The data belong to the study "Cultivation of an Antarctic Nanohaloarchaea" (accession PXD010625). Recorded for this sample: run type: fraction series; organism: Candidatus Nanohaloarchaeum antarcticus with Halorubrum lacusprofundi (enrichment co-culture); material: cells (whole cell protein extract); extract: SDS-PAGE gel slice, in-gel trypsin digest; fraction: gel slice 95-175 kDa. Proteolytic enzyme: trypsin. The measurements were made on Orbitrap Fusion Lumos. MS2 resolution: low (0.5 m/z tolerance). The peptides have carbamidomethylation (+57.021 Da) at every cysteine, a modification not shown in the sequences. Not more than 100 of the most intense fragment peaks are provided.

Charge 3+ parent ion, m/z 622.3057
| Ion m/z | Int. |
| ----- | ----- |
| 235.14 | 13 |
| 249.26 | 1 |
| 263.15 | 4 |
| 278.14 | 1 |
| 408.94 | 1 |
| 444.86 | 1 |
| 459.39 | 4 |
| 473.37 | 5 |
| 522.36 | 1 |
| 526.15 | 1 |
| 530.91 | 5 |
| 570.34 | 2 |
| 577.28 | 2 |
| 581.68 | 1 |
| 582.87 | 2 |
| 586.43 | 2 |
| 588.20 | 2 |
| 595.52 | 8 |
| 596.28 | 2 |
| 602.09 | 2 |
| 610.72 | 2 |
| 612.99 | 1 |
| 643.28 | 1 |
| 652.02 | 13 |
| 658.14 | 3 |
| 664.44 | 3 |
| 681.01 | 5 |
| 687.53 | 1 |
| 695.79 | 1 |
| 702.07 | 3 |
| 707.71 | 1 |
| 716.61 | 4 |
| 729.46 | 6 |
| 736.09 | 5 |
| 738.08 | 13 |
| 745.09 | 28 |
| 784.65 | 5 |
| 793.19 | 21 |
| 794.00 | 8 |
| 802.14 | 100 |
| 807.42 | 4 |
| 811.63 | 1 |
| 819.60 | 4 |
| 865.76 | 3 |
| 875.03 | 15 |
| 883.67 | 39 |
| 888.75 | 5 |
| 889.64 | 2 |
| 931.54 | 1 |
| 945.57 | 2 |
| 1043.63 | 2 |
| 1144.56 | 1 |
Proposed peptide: VYNGELEDEEIDRRK 99%
Formula: C78H125N23O30; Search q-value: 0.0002; Neutral mass: 1863.895 Da; Order not fixed by the main ion series: E9-D12, R13-K15
Interpreted peaks:
| m/z | ion |
|---|---|
| 235.14 | a2 |
| 263.15 | b2 |
| 459.39 | y3 |
| 473.37 | y7++ |
| 530.91 | y8++ |
| 586.43 | y9-H2O++ |
| 595.52 | y9++ |
| 652.02 | y10++ |
| 716.61 | y11++ |
| 745.09 | y12++ |
| 793.19 | y13-H2O++ or y13-NH3++ |
| 802.14 | y13++ |
| 883.67 | y14++ |
| 945.57 | y7 |